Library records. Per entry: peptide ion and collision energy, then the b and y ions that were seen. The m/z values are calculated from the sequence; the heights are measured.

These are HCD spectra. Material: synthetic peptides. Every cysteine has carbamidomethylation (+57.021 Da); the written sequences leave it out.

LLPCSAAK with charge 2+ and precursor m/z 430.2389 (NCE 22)
227.175 25 b2
317.155 100 y6^2
373.697 3 y7^2
376.219 1 y4
536.250 2 y5
633.302 93 y6

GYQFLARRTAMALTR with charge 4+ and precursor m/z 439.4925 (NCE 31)
175.119 4 y1
221.092 2 b2
276.167 2 y2
389.251 1 y3
420.584 2 y11^3
460.288 3 y4
469.606 22 y12^3
512.293 100 y13^3
566.647 3 y14^3
573.830 1 y10^2
591.328 1 y5

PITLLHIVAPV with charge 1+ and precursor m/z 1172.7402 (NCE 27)
215.139 2 y2
312.192 3 b3
425.276 10 b4
538.360 15 b5
635.388 12 y6
675.419 69 b6
748.472 5 y7
788.503 74 b7
861.556 1 y8
887.571 71 b8
958.608 100 b9
1055.661 2 b10

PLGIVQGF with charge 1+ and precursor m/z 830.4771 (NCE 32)
166.086 7 y1
211.144 21 b2
268.166 100 b3
351.166 13 y3
381.250 98 b4
450.235 7 y4
480.318 39 b5
608.377 16 b6
665.398 3 b7

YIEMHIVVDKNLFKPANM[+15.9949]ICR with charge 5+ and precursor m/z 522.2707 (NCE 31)
175.119 18 y1
277.155 21 b2
335.150 36 y2
337.652 7 b5^2
394.194 4 b6^2
406.197 7 b3
439.205 50 y7^2
448.234 46 y3
503.252 46 y8^2
541.610 7 y13^3
574.632 11 y14^3
576.786 46 y9^2
595.269 14 y4
607.655 21 y15^3
633.328 43 y10^2
645.350 18 y16^3
674.297 14 b5
690.350 57 y11^2
691.036 29 y17^3
734.716 11 y18^3
754.397 7 y12^2
777.731 11 y19^3
787.381 7 b6
811.911 14 y13^2
861.445 11 y14^2
877.402 100 y7
886.449 4 b7
910.979 14 y15^2
967.521 7 y16^2
1005.497 7 y8
1152.565 7 y9